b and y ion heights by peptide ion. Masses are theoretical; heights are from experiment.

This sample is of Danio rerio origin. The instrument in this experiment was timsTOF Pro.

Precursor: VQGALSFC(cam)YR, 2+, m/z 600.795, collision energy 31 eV
228.134	545	b2
285.156	532	b3
338.182	843	y2
356.193	298	b4
469.277	999	b5
498.213	675	y3
645.281	480	y4
732.313	493	y5
845.397	441	y6
916.435	519	y7
973.456	272	y8
1101.515	337	y9

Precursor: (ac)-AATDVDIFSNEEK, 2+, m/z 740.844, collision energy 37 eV
276.155	309	y2
286.140	236	b3
401.167	559	b4
405.198	145	y3
500.235	291	b5
519.241	218	y4
606.273	604	y5
615.262	218	b6
728.346	127	b7
753.341	999	y6
866.425	268	y7
875.415	95	b8
981.452	390	y8
1080.521	159	y9
1195.548	313	y10
1296.595	41	y11
1367.633	86	y12

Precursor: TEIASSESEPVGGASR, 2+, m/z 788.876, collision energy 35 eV
231.098	569	b2
333.188	465	y3
344.182	999	b3
390.210	256	y4
415.219	290	b4
447.231	697	y5
502.251	593	b5
546.299	604	y6
589.283	441	b6
643.352	674	y7
718.325	383	b7
772.395	627	y8
805.357	279	b8
859.427	302	y9
934.400	105	b9
988.469	244	y10
1075.501	244	y11
1130.521	383	b11
1162.533	209	y12
1233.571	256	y13

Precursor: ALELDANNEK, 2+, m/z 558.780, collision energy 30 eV
276.155	103	y2
314.171	460	b3
390.198	169	y3
427.255	108	b4
504.241	174	y4
575.278	291	y5
613.319	141	b6
690.305	741	y6
803.389	999	y7
932.432	375	y8
970.448	42	b9
1045.516	183	y9

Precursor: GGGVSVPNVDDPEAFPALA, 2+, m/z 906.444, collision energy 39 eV
271.140	309	b4
274.176	98	y3
358.172	98	b5
371.229	999	y4
457.241	257	b6
518.297	296	y5
589.334	33	y6
668.336	59	b8
767.405	101	b9
815.430	46	y8
882.432	68	b10
997.458	117	b11
1045.484	107	y10
1144.552	46	y11
1223.554	36	b13
1294.591	62	b14
1355.648	33	y13
1441.659	29	b15